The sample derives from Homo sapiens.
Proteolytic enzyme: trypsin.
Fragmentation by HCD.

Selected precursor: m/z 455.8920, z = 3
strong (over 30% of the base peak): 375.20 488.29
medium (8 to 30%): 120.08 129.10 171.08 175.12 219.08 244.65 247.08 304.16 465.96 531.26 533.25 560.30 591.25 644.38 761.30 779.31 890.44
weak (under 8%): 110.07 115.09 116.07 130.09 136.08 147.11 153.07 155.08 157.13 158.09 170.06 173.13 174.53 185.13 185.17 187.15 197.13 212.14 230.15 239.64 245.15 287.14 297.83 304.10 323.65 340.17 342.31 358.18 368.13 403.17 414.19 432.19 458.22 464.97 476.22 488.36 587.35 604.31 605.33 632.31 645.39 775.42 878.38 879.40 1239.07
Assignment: DMTKN(deam)MGVIAER
P(correct): 0.99
Modifications: deamidation on N5
Monoisotopic mass: 1364.6428 Da
Share of listed intensity explained: 69%
Cleavages seen: 9 of 11
Species: Homo sapiens
Assigned peaks: 157.13 int(IA-28); 158.09 y1-17; 175.12 y1; 185.13 int(IA); 212.14 int(TK-18); 219.08 a2; 230.15 int(TK); 244.65 y4^2; 247.08 b2; 287.14 y2-17; 304.10 int(N(deam)MG); 304.16 y2; 358.18 y3-17; 375.20 y3; 403.17 int(N(deam)MGV); 432.19 int(KN(deam)MG); 476.22 b4; 488.29 y4; 560.30 y10^2; 587.35 y5; 591.25 b5; 644.38 y6; 761.30 b7-18; 775.42 y7; 779.31 b7; 878.38 b8; 890.44 y8